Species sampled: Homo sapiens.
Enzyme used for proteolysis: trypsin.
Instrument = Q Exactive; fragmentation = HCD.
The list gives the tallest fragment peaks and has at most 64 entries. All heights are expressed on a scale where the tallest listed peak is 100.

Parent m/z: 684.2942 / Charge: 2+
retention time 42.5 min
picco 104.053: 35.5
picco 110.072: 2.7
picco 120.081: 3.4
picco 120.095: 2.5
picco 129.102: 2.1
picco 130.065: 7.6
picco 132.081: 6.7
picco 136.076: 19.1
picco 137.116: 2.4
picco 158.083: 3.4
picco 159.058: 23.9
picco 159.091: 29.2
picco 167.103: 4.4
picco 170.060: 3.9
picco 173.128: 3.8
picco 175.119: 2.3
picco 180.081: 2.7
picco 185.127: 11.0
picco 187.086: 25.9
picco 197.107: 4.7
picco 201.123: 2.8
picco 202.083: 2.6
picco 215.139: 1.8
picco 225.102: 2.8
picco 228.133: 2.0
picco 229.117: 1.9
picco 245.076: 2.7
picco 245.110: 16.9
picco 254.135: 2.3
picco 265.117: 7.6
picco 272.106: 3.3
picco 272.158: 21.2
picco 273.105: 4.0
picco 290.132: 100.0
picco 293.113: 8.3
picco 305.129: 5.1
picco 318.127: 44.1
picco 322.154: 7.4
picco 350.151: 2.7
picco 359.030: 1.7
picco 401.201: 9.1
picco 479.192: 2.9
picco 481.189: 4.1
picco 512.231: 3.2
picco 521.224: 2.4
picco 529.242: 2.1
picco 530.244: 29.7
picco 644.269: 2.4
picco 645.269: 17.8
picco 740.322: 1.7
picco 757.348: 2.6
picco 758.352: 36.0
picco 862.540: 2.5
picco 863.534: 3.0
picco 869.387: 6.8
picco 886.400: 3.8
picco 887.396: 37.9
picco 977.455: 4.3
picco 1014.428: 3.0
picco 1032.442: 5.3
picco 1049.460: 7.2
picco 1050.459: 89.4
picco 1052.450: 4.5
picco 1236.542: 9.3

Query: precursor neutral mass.
In daltons, 1366.574, from (m/z − 1.00728) × 2.

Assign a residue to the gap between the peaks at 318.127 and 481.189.
The residue mass of tyrosine (Y) is 163.063, which matches the gap of 163.062.

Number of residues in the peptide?
10 residues in total.

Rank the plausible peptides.
1. MWYELDEESR(+10) [0.99]

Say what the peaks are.
290.132 a2, 1050.459 y8, 318.127 b2, 887.396 y7, 758.352 y6, 104.053 M immonium, 530.244 y4, 159.091 W immonium, 272.158 y2, 136.076 Y immonium, 645.269 y5, 185.127 y1, 1236.542 y9, 401.201 y3, 293.113 int. YE, 265.117 int. YE-CO, 322.154 int. WY-CO, 869.387 y7-H2O, 1032.442 y8-H2O, 481.189 b3, 512.231 y4-H2O, 479.192 int. WYE, 201.123 int. LD-CO, 350.151 int. WY, 245.076 int. DE, 521.224 int. YELD, 229.117 int. LD

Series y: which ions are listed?
y1, y2, y3, y4, y5, y6, y7, y8 and y9.

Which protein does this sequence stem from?
DNA-directed RNA polymerase I subunit RPA1 (POLR1A, O95602), residues 1123 to 1132.

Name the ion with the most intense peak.
The peak at m/z 290.132 belongs to a2, i.e. the first 2 residues (MW), charge 1+, minus CO.